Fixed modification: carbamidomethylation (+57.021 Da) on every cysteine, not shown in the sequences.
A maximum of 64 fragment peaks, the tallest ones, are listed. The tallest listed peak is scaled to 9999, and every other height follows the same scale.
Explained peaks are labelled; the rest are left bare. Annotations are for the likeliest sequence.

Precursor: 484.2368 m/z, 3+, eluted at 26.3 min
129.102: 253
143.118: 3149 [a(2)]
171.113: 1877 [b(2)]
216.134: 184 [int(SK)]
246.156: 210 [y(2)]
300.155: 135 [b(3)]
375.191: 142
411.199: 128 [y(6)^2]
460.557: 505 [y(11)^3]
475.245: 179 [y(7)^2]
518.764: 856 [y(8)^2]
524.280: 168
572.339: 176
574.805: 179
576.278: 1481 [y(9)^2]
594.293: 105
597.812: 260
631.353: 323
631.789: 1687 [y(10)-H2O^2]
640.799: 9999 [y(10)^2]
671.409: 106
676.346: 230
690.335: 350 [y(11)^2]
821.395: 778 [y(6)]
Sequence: AVEDSKPYWEAR
Reliability: 99%
Alternatives: none
Share of listed intensity explained: 92% | Bonds covered: 7 of 11 | Observed mass: 1449.689 Da | Residues the ladder does not order: P7-E10, A11-R12

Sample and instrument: Conditions of this sample: run type: standard. Fragmentation was done with HCD. The sample consists of synthetic peptides.